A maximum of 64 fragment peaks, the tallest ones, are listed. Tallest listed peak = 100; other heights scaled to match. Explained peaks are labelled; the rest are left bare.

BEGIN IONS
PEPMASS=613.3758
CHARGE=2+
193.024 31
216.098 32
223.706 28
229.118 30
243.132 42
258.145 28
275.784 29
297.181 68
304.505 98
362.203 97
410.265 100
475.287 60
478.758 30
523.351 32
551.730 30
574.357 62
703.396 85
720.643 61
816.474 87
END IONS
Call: no confident match
Measured neutral mass: 1224.737 Da

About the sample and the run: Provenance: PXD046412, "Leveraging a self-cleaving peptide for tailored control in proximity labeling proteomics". The sample comes from Homo sapiens. The sample: material: cells; extract: streptavidin pull-down of biotinylated proteins. For digestion, trypsin was used. Note that the instrument was Q Exactive HF. Fragment peaks have been charge-reduced to 1+ wherever their charge could be determined.